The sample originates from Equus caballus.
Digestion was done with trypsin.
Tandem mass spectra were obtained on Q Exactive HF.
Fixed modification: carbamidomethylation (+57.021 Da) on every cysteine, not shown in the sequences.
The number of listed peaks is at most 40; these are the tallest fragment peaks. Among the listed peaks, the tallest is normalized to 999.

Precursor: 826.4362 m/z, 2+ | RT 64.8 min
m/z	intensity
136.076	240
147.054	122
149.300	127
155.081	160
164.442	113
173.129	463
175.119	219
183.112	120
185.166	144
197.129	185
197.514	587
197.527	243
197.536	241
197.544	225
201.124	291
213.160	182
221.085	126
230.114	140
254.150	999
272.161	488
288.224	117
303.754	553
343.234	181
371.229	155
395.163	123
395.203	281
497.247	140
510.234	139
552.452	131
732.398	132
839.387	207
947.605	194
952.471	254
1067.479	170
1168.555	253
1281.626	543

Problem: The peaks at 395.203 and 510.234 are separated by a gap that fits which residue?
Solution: The gap equals 115.031 and corresponds to aspartate (D), which has a residue mass of 115.027.

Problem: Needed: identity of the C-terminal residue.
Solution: It is arginine (R).

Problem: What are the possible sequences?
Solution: ASLVITDLTLDDYGR - secure

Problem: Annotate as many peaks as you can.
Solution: 136.076 [Imm-Y]; 173.129 [internal SL-CO]; 175.119 [y1]; 183.112 [internal SL-H2O]; 185.166 [internal LV-CO]; 201.124 [internal SL]; 213.160 [internal LV]; 254.150 [b3-H2O]; 272.161 [b3]; 343.234 [a4]; 371.229 [b4]; 395.203 [y3]; 510.234 [y4]; 839.387 [y7]; 952.471 [y8]; 1168.555 [y10]; 1281.626 [y11]

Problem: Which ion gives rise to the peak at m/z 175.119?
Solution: The peak at m/z 175.119 belongs to y1, i.e. the last residue (R), charge 1+.

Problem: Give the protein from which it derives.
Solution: Hyaluronan and proteoglycan link protein 1 (HAPLN1, Q28381), residues 122 to 136.

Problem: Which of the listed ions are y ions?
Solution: y1, y3, y4, y7, y8, y10 and y11.

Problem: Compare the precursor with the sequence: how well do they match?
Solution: From the calculated m/z, 826.4305, an error of +6.9 ppm follows.